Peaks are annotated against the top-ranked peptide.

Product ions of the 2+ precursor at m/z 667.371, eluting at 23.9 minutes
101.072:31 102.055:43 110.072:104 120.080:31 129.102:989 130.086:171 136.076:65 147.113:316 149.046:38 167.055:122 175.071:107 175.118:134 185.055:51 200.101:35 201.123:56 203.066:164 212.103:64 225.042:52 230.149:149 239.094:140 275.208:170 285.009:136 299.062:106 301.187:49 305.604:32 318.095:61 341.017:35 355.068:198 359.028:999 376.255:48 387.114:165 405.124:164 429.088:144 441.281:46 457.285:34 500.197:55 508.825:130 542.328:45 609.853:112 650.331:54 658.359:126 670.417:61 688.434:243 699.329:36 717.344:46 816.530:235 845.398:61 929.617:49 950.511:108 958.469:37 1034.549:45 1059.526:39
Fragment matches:
129.10: y1-H2O+
147.11: y1+
688.43: y6+
816.53: y7+
130.09: y1-NH3+
275.21: y2+
387.11: b4-H2O+
405.12: b4+
203.07: b2+
508.83: y9++
658.36: precursor-H2O++
609.85: y11++
175.07: a2+
845.40: b8+
318.10: b3+
670.42: y6-H2O+
500.20: b5-H2O+
185.06: b2-H2O+
929.62: y8+
376.26: y3+
441.28: internal LKAQ
717.34: b7+
1059.53: b10+
699.33: b7-H2O+
101.07: immonium Q
Putative IDs:
* DSDSLKAQLTKK, secure
PTMs: none
Chemical formula: C56H100N16O21
Theoretical neutral mass: 1332.7249 Da
Share of listed intensity explained: 55%
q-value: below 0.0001
Protein: 14-3-3 domain-containing protein (DPMN_189858, A0A9D4IB75)
Residues: 77-88
Protein's organism: Dreissena polymorpha
Neutral mass: 1332.727 Da
Order taken from the database: none

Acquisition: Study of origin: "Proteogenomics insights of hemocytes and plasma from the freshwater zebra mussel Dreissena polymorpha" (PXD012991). The sample was sourced from Dreissena polymorpha. Enzymatic digestion was performed using trypsin. The mass spectrometer was Q Exactive.